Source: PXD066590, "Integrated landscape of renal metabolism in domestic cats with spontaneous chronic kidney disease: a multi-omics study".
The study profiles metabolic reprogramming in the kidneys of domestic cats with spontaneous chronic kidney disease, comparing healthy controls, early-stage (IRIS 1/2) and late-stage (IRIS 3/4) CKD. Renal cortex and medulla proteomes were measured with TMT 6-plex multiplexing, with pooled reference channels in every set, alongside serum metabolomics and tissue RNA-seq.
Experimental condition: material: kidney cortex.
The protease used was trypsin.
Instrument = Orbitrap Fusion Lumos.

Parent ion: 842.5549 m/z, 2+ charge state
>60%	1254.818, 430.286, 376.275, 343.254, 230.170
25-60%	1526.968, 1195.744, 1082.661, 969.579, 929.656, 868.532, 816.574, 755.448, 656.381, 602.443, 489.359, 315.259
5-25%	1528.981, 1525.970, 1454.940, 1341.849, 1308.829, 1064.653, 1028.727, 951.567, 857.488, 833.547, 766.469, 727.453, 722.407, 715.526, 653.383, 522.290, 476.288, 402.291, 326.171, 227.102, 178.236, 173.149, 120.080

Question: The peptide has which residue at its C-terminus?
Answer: Lysine [K].

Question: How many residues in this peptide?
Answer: Its length is 11 residues.

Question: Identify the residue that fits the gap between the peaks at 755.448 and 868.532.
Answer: The spacing comes out at 113.084. That corresponds to leucine or isoleucine (L/I), residue mass 113.084.

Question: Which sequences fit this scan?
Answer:
#1 (+229.16)-LSPEVLTLLIK(+229.16)	confident, 99%

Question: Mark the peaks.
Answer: 227.102 PE internal | 230.170 whole tag | 315.259 a1+ | 326.171 PEV internal | 343.254 b1+ | 376.275 y1+ | 402.291 a2+ | 430.286 b2+ | 489.359 y2+ | 602.443 y3+ | 653.383 PEVLTL internal | 656.381 b4+ | 715.526 y4+ | 727.453 a5+ | 755.448 b5+ | 816.574 y5+ | 833.547 p-H2O++ | 868.532 b6+ | 929.656 y6+ | 951.567 b7-H2O+ | 969.579 b7+ | 1028.727 y7+ | 1064.653 b8-H2O+ | 1082.661 b8+ | 1195.744 b9+ | 1254.818 y9+ | 1308.829 b10+ | 1341.849 y10+

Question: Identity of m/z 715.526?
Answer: What appears at m/z 715.526 is y4+, namely the last 4 residues (LLIK), charge 1+.

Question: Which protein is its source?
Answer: Lon protease homolog, mitochondrial (LONP1, A0ABI7ZML1), residues 692 to 702.